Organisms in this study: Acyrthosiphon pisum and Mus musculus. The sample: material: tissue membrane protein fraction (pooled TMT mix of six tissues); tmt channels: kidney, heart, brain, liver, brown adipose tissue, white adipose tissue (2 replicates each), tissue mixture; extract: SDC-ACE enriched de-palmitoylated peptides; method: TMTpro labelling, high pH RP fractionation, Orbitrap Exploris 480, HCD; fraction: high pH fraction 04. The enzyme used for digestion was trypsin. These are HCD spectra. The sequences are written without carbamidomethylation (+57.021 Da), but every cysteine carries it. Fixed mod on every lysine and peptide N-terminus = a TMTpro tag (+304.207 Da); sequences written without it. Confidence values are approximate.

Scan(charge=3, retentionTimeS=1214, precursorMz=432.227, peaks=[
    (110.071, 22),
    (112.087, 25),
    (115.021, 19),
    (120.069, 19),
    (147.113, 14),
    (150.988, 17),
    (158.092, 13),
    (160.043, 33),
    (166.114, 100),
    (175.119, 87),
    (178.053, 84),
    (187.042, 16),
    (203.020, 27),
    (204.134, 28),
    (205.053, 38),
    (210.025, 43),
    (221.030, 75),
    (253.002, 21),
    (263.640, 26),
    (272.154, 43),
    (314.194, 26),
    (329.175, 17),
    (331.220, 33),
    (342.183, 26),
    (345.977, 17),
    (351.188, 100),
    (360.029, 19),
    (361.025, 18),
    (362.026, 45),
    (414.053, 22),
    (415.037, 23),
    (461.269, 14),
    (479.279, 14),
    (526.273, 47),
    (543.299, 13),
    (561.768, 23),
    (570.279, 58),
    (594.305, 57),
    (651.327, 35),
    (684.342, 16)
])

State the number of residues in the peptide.
It contains 9 residues.

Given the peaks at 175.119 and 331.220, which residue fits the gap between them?
The residue mass of arginine (R) is 156.101, which matches the gap of 156.101.

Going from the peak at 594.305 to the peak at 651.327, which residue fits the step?
It works out to 57.022, which fits glycine (G) (residue mass 57.021).

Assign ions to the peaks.
175.119,y1 +R
331.220,y2 +R
166.114,y2²⁺
543.299,y4 +PD
272.154,y4²⁺
351.188,y6²⁺ +GT
479.279,b2 +SS
594.305,b3 +D
651.327,b4 +G
158.092,y1-NH3
314.194,y2-NH3
526.273,y4-NH3
263.640,y4-NH3²⁺
684.342,y6-NH3
342.183,y6-H2O²⁺
461.269,b2-H2O
112.087,immonium R-NH3

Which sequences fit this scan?
SSDGTPDRR [confident, 99%]

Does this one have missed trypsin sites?
1, on the C-terminal side of R8.